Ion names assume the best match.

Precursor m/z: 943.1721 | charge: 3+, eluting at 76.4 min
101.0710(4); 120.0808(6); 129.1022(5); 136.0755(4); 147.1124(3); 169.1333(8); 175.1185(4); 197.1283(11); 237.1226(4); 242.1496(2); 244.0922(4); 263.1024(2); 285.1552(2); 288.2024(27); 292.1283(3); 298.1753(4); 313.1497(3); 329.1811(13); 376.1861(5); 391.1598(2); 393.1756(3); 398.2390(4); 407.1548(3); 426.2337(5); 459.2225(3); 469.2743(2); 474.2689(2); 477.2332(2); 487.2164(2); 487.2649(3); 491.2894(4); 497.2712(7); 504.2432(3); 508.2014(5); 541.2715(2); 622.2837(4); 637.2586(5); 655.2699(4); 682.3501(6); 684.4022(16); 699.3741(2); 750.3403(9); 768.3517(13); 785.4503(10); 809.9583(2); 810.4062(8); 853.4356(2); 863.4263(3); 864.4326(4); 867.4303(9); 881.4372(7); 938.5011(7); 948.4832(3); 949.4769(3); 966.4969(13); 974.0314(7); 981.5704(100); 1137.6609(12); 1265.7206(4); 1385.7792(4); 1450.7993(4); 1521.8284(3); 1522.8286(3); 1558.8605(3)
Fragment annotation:
101.0710: imm Q
120.0808: imm F
136.0755: imm Y
169.1333: int. VP-28
175.1185: y1
197.1283: int. VP
237.1226: a2
242.1496: int. GIA
244.0922: int. QD
263.1024: int. DF
285.1552: int. QGV
288.2024: y2
292.1283: int. YQ
298.1753: int. PVT
313.1497: int. PTGG
329.1811: int. TGGI
376.1861: int. DFL
391.1598: int. QDF
393.1756: b3
407.1548: int. YQD
426.2337: int. PTGGI
474.2689: y4
491.2894: y9^2+
497.2712: int. PTGGIA
504.2432: int. QDFL
508.2014: b4
637.2586: b5-18
655.2699: b5
684.4022: y6
750.3403: b6-18
768.3517: b6
785.4503: y7
863.4263: b7-18
881.4372: b7
974.0314: y21^2+
981.5704: y9
1137.6609: y11
1265.7206: y12
1450.7993: y15
1521.8284: y16
1522.8286: y16 13C
Peptide call: TYQDFLIPTGGIAGGAQGVPVTPIADIR, 0.99
Modifications: none
Molecular formula: C128H203N33O39
Observed mass: 2826.494 Da
Stretches of unproven order: T1-Q3, P8-I12, G14-A16, G18-V19, P20-V21, P23-I24, A25-D26

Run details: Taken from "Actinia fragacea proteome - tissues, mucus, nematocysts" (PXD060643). Sample organism: Actinia fragacea. Recorded for this sample: material: nematocysts; extract: SDT buffer protein extract, trypsin digest. Digest: trypsin. MS/MS acquired on Q Exactive HF.